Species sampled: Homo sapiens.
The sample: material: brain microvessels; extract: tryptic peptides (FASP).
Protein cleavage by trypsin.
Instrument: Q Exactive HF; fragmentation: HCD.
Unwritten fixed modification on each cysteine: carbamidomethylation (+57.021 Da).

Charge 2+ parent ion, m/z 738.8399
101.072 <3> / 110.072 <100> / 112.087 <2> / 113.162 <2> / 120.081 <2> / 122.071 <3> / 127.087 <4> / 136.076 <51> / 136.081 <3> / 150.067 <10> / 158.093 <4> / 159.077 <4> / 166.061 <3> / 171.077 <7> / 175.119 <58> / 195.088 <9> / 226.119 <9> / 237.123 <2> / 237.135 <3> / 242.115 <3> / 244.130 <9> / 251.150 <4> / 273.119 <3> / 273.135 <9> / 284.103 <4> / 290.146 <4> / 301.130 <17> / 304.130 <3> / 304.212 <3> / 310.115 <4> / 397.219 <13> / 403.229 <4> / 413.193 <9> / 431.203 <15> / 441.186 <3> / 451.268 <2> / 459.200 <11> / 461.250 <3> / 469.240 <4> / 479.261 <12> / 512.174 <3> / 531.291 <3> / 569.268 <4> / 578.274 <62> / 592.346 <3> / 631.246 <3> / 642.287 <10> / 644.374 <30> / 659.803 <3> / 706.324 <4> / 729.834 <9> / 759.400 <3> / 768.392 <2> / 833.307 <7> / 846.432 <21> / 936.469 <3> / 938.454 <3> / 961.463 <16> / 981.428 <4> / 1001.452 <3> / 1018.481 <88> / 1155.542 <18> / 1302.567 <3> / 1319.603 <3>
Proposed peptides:
1. GTYHGDSDLQLDR [99%]
Backbone bonds with an ion: 11 of 12; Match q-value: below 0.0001; Species: Homo sapiens; Measured neutral mass: 1475.665 Da
Explained peaks: Imm-Q (101.072), Imm-H (110.072), Imm-R-NH3 (112.087), Imm-Y (136.076), y1-NH3 (158.093), b2 (159.077), y1 (175.119), int HG (195.088), y2-NH3 (273.119), int YH-CO (273.135), y2 (290.146), int YH (301.130), b3-H2O (304.130), int HGD (310.115), y3 (403.229), a4 (431.203), b4-H2O (441.186), b4 (459.200), y4 (531.291), y10-H2O²⁺ (569.268), y10²⁺ (578.274), b6 (631.246), y5 (644.374), y11²⁺ (659.803), parent-H2O²⁺ (729.834), y6 (759.400), b8 (833.307), y7 (846.432), y8 (961.463), y9-NH3 (1001.452), y9 (1018.481), y10 (1155.542), b12 (1302.567)